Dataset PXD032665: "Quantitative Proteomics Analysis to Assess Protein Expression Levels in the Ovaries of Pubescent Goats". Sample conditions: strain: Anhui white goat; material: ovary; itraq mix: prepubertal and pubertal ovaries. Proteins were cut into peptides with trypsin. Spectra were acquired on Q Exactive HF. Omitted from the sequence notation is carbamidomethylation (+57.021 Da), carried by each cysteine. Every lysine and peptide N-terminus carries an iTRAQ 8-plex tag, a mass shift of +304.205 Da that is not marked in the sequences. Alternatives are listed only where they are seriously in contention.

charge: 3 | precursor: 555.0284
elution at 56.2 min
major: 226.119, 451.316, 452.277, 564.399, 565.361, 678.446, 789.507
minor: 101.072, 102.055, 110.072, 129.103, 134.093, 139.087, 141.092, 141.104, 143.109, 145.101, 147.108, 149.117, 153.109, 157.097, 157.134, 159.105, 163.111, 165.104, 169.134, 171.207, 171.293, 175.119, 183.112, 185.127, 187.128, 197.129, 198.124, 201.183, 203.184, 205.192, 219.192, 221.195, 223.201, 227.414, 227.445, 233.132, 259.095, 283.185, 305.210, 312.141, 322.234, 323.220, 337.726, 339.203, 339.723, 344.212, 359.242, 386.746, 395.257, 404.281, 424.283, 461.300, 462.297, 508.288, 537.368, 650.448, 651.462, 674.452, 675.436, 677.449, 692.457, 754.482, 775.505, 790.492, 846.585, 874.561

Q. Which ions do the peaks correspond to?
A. 451.32 [y1], 564.40 [y2], 692.46 [y3], 789.51 [y4], 395.26 [y4²⁺], 452.28 [b1], 565.36 [b2], 678.45 [b3], 775.51 [b4], 874.56 [b5], 675.44 [y3-NH3], 386.75 [y4-NH3²⁺], 424.28 [a1], 537.37 [a2], 650.45 [a3], 169.13 [int. PV-CO], 197.13 [int. PV], 198.12 [int. PQ-CO], 226.12 [int. PQ], 339.20 [int. PQL], 101.07 [Imm-Q], 305.21 [tag ion]

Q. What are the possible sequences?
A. FLLPVPQLK [0.99]

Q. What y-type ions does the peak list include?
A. y1, y2, y3 and y4.

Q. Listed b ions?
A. b1, b2, b3, b4 and b5.